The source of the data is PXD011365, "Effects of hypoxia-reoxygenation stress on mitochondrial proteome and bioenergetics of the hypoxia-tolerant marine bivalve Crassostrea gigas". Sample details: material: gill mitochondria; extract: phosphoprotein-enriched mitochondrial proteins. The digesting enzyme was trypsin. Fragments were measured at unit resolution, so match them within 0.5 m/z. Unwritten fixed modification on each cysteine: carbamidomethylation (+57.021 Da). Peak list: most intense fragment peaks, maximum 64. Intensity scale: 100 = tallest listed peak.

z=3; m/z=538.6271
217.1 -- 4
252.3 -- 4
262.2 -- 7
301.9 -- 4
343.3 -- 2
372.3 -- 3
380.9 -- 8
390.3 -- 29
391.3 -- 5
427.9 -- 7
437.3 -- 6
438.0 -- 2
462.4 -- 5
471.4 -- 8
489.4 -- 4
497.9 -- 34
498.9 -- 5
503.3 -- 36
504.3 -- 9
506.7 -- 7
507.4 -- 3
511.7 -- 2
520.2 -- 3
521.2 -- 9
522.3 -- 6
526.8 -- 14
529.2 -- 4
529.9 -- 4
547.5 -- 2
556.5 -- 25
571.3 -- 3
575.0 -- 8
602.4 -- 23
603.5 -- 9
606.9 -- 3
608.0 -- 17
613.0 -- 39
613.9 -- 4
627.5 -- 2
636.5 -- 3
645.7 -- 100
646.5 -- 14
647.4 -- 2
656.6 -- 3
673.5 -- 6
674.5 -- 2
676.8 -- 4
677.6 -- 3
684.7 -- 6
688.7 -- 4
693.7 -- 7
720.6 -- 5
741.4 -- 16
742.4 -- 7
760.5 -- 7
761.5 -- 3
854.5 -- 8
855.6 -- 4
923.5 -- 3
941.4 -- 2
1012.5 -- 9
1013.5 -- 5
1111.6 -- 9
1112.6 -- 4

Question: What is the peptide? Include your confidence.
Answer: LDNPMGLLSAVLQSR
Est. probability: 99%

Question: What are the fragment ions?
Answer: b12++ (613.0), y4 (503.3), b10-H2O++ (497.9), y3 (390.3), b11++ (556.5), y5 (602.4), b7 (741.4), y5 isotope (603.5), b10 (1012.5), b11 (1111.6), y4 isotope (504.3), b9++ (471.4), b8 (854.5), y7++ (380.9), y2 (262.2), y7 (760.5), y6 (673.5), y8++ (437.3), b10 isotope (1013.5), y3 isotope (391.3), b11 isotope (1112.6), y7 isotope (761.5), y12++ (636.5), b9-H2O (923.5), b5 (571.3), y6 isotope (674.5), b3 (343.3)

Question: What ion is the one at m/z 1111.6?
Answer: The ion at m/z 1111.6 is b11, corresponding to the first 11 residues (LDNPMGLLSAV), charge 1+.

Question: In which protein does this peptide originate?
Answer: Large ribosomal subunit protein mL44 (CGI_10021936, K1R8V6), residues 245 to 259; the same sequence is also encoded elsewhere (other genes: 1).

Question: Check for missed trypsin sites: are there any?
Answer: No site was missed.